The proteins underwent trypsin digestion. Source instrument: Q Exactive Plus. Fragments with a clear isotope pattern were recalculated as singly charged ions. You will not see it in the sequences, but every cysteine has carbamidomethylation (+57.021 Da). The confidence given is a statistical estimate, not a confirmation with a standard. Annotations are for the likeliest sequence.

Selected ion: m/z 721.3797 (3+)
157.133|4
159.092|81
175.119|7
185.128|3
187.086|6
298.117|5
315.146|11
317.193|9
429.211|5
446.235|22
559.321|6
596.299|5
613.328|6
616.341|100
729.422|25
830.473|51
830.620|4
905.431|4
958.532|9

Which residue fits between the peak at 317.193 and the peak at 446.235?
A difference of 129.042 is observed; it matches glutamate (E), residue mass 129.043.

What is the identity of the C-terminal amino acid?
R, that is, arginine.

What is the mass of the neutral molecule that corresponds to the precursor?
Multiplying (m/z − 1.00728) by 3 gives a neutral mass of 2161.117 Da.

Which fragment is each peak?
175.119: y1 +R, 317.193: y3 +AA, 446.235: y4 +E, 559.321: y5 +I, 616.341: y6 +G, 729.422: y7 +L, 830.473: y8 +T, 958.532: y9 +Q, 185.128: b2 +IA, 613.328: b6, 905.431: b8 +YE, 429.211: y4-NH3, 596.299: b6-NH3, 157.133: a2, 315.146: internal WQ, 159.092: imm W

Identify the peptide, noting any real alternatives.
IATNNVYEIWQTLGIEAAR (prob. 99%)

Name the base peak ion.
That peak, m/z 616.341, is y6: the last 6 residues (GIEAAR), charge 1+.

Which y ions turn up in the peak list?
y1, y3, y4, y5, y6, y7, y8 and y9.